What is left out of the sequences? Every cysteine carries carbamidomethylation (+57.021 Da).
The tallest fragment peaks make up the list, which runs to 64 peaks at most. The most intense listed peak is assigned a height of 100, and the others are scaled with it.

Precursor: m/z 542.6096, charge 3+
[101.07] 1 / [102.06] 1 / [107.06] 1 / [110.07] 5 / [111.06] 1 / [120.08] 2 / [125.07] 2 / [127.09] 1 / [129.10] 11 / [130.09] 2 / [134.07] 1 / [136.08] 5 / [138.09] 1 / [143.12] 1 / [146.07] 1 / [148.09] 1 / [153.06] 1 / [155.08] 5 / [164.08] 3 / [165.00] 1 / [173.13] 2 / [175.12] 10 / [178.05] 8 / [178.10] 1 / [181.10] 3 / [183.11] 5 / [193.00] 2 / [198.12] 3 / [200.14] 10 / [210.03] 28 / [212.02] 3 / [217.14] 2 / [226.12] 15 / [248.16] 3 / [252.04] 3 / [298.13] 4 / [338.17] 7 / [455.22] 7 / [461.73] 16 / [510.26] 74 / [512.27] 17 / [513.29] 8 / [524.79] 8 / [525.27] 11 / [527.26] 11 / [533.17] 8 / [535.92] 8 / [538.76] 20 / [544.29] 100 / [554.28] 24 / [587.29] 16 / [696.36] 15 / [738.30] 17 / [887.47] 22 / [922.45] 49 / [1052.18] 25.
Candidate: QVPQPGPPEAAHGGAGR
Est. probability: 90%
Modified residues: none | Elemental formula: C69H108N24O22 | Theoretical neutral mass: 1624.8070 Da | Mass error: -0.0 ppm | Bond coverage: 7 of 16 | From protein: Uncharacterized protein (CHLRE_01g040550v5, A0A2K3E7D6) | Protein positions: 21-37
Fragment assignments: a1 at 101.07, immonium E at 102.06, immonium H at 110.07, y1 at 175.12, a2 at 200.14, y10^2 at 461.73, y11^2 at 510.26, y12^2 at 538.76, y6 at 554.28, y13^2 at 587.29, y8 at 696.36, y10 at 922.45

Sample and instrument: Sample species: Chlamydomonas reinhardtii. Conditions of this sample: material: isolated lipid droplets; treatment: nitrogen starvation; genotype: wild type. The protein sample was treated with trypsin for digestion. Measurements were performed with Q Exactive HF as the instrument.